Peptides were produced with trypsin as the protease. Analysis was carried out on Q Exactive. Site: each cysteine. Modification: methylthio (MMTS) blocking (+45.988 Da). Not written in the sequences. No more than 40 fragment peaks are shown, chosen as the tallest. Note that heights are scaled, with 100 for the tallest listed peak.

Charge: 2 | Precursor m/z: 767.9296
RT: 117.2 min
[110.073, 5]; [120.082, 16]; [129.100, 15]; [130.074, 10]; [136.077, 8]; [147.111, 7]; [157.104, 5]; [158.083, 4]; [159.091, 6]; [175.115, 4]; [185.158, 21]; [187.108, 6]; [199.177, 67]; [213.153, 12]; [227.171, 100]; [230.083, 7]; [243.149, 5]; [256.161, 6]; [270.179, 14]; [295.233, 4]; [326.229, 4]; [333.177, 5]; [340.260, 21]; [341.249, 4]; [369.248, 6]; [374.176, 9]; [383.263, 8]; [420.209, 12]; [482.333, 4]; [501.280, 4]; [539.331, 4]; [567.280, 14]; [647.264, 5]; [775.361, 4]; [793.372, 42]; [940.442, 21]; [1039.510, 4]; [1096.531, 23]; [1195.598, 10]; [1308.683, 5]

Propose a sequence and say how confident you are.
IIIVGVFPEFSGEK
Estimated confidence: confident

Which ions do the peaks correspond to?
120.082	Imm-F
147.111	y1
270.179	IVG internal
333.177	y3
340.260	b3
369.248	IVGV internal
383.263	IIVG internal
420.209	y4
567.280	y5
647.264	PEFSGE internal
775.361	y7-H2O
793.372	y7
940.442	y8
1039.510	y9
1096.531	y10
1195.598	y11
1308.683	y12

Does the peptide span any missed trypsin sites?
Zero missed sites.